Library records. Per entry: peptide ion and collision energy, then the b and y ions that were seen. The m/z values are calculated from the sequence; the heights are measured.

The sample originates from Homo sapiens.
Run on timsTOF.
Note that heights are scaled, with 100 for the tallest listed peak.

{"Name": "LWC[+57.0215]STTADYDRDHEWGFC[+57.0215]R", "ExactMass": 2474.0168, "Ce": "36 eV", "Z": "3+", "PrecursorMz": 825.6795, "productMz": [300.171, 460.201, 539.240, 547.233, 725.319, 811.339, 820.366, 828.336, 854.361, 914.379, 964.903, 1008.419, 1088.434, 1106.447], "h": [100, 56, 40, 41, 25, 54, 17, 86, 21, 76, 31, 45, 94, 18], "assignment": ["b2", "b3", "y4", "b4", "y5", "b13^2", "b7", "y12^2", "y6", "y14^2", "y15^2", "y16^2", "y17^2", "y8"]}

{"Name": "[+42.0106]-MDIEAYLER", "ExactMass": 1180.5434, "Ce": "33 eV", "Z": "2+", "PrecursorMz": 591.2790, "productMz": [289.085, 304.162, 402.169, 417.246, 531.212, 580.309, 602.249, 651.346, 780.389, 893.473, 1008.500], "h": [22, 19, 14, 29, 18, 62, 7, 47, 100, 15, 11], "assignment": ["b2", "y2", "b3", "y3", "b4", "y4", "b5", "y5", "y6", "y7", "y8"]}

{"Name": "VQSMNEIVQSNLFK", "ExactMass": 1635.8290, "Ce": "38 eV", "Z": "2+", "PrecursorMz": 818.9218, "productMz": [228.134, 294.181, 315.166, 407.265, 446.207, 521.308, 560.250, 608.340, 689.292, 736.399, 802.376, 835.467, 901.445, 948.551, 1029.503, 1077.594, 1116.535, 1191.637, 1230.578, 1322.677, 1343.662, 1409.709, 1490.731, 1537.768], "h": [45, 79, 75, 32, 15, 47, 57, 89, 54, 76, 39, 100, 25, 74, 12, 31, 28, 97, 22, 39, 11, 51, 12, 14], "assignment": ["b2", "y2", "b3", "y3", "b4", "y4", "b5", "y5", "b6", "y6", "b7", "y7", "b8", "y8", "b9", "y9", "b10", "y10", "b11", "y11", "b12", "y12", "b13", "y13"]}

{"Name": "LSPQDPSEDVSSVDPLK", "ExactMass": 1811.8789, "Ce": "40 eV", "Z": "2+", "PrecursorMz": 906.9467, "productMz": [357.250, 541.262, 638.314, 658.377, 725.346, 745.409, 844.477, 854.389, 959.504, 1155.516, 1175.579, 1272.632, 1387.659, 1456.644], "h": [61, 100, 74, 31, 31, 55, 40, 53, 45, 46, 46, 66, 45, 90], "assignment": ["y3", "b5", "b6", "y6", "b7", "y7", "y8", "b8", "y9", "b11", "y11", "y12", "y13", "b14"]}

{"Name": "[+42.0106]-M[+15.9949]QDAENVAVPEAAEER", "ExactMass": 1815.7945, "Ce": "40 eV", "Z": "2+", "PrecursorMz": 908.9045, "productMz": [304.162, 318.112, 433.139, 433.204, 504.176, 504.241, 575.278, 633.218, 704.321, 747.261, 801.374, 846.330, 900.442, 917.367, 971.479, 1016.435, 1070.548, 1184.591, 1313.633, 1384.670, 1499.697], "h": [13, 19, 22, 10, 27, 8, 5, 28, 11, 10, 100, 60, 16, 27, 10, 15, 7, 12, 11, 13, 11], "assignment": ["y2", "b2", "b3", "y3", "b4", "y4", "y5", "b5", "y6", "b6", "y7", "b7", "y8", "b8", "y9", "b9", "y10", "y11", "y12", "y13", "y14"]}

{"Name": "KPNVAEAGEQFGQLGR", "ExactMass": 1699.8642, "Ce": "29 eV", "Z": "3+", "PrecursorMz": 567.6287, "productMz": [232.140, 340.198, 345.224, 384.206, 439.266, 473.283, 510.303, 530.305, 631.810, 639.346, 677.373, 710.383, 767.405, 805.432, 896.447, 934.474, 991.496, 1024.506, 1062.533], "h": [17, 18, 20, 34, 16, 21, 8, 100, 16, 11, 40, 26, 47, 16, 17, 27, 38, 13, 13], "assignment": ["y2", "b3", "y3", "b8^2", "b4", "y4", "b5", "y5", "y12^2", "b6", "y6", "b7", "b8", "y7", "b9", "y8", "y9", "b10", "y10"]}

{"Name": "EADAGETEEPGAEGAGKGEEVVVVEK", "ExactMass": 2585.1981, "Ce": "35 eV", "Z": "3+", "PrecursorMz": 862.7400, "productMz": [316.114, 387.151, 444.173, 474.292, 573.215, 586.830, 650.859, 672.429, 674.263, 715.380, 750.899, 800.342, 803.305, 827.936, 892.457, 932.348, 956.979, 987.536, 1007.502, 1072.024, 1100.534, 1106.498, 1136.053, 1156.032, 1157.459, 1193.566], "h": [29, 52, 47, 48, 83, 50, 68, 39, 42, 27, 80, 36, 29, 43, 31, 53, 100, 19, 97, 59, 84, 15, 60, 19, 54, 31], "assignment": ["b3", "b4", "b5", "y4", "b6", "y11^2", "y13^2", "y6", "b7", "y14^2", "y15^2", "b17^2", "b8", "y17^2", "y18^2", "b9", "y19^2", "y9", "y20^2", "y21^2", "y22^2", "b23^2", "y23^2", "b24^2", "b12", "y24^2"]}

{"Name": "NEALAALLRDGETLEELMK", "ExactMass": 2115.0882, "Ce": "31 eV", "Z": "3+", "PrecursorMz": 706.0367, "productMz": [244.093, 315.130, 428.214, 476.782, 499.251, 627.328, 649.323, 660.827, 677.852, 683.372, 717.369, 773.911, 809.429, 844.948, 863.454, 901.490, 937.009, 985.499, 1001.530, 1049.518, 1164.545], "h": [54, 67, 51, 23, 25, 77, 37, 45, 9, 28, 53, 26, 30, 31, 33, 43, 100, 31, 39, 33, 23], "assignment": ["b2", "b3", "b4", "b9^2", "b5", "b12^2", "y5", "y11^2", "b13^2", "b7", "y12^2", "y13^2", "y14^2", "y15^2", "y7", "y16^2", "y17^2", "b18^2", "y18^2", "y9", "y10"]}

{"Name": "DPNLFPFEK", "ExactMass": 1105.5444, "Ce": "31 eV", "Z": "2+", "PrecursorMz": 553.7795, "productMz": [276.155, 327.130, 423.224, 440.214, 520.277, 587.282, 667.345, 780.429, 894.472, 960.446], "h": [58, 100, 64, 64, 30, 80, 45, 61, 49, 33], "assignment": ["y2", "b3", "y3", "b4", "y4", "b5", "y5", "y6", "y7", "b8"]}

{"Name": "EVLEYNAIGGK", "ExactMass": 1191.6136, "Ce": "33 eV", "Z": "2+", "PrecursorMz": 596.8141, "productMz": [261.156, 342.202, 374.240, 445.277, 471.245, 559.320, 634.308, 722.383, 748.351, 819.388, 851.426, 932.472, 964.510], "h": [36, 28, 19, 42, 29, 33, 14, 100, 13, 27, 76, 13, 67], "assignment": ["y3", "b3", "y4", "y5", "b4", "y6", "b5", "y7", "b6", "b7", "y8", "b8", "y9"]}

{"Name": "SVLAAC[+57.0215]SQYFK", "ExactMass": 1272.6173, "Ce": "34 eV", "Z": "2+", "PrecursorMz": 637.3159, "productMz": [294.181, 300.192, 371.229, 442.266, 457.245, 585.303, 602.297, 672.335, 689.329, 832.366, 903.403, 974.440, 1087.524], "h": [72, 85, 82, 62, 37, 43, 24, 55, 13, 22, 99, 100, 36], "assignment": ["y2", "b3", "b4", "b5", "y3", "y4", "b6", "y5", "b7", "y6", "y7", "y8", "y9"]}

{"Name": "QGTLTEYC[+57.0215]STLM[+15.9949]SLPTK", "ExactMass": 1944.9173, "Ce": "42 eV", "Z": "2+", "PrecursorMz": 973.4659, "productMz": [287.135, 345.213, 501.267, 545.329, 692.365, 793.373, 805.449, 906.496, 993.529, 1153.559, 1316.622, 1546.713], "h": [87, 35, 48, 61, 42, 83, 63, 41, 40, 46, 100, 58], "assignment": ["b3", "y3", "b5", "y5", "y6", "b7", "y7", "y8", "y9", "y10", "y11", "y13"]}

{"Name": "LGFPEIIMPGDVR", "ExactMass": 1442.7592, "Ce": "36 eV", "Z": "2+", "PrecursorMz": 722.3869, "productMz": [274.187, 318.181, 389.214, 415.234, 446.236, 543.289, 544.277, 657.361, 674.329, 770.445, 787.413, 900.497, 901.485, 1029.540, 1126.593, 1170.586, 1269.655, 1273.661, 1330.682], "h": [23, 16, 14, 20, 27, 100, 16, 16, 93, 16, 61, 20, 25, 18, 28, 21, 6, 7, 6], "assignment": ["y2", "b3", "y3", "b4", "y4", "y5", "b5", "b6", "y6", "b7", "y7", "y8", "b8", "y9", "y10", "b11", "b12", "y11", "y12"]}

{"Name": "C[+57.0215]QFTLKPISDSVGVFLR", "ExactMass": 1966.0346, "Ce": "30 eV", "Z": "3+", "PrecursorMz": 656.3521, "productMz": [289.096, 435.271, 436.165, 438.226, 494.768, 534.340, 537.213, 591.361, 595.332, 639.313, 650.297, 659.380, 690.430, 715.922, 717.358, 766.446, 777.462, 839.980, 892.489, 979.521, 1189.658, 1277.620, 1376.688, 1430.837], "h": [52, 68, 73, 25, 89, 76, 37, 98, 100, 37, 43, 73, 53, 62, 62, 66, 42, 49, 35, 22, 17, 51, 48, 20], "assignment": ["b2", "y3", "b3", "b7^2", "b8^2", "y4", "b4", "y5", "y11^2", "b11^2", "b5", "y12^2", "y6", "y13^2", "b13^2", "y14^2", "y7", "y15^2", "y8", "y9", "y11", "b11", "b12", "y13"]}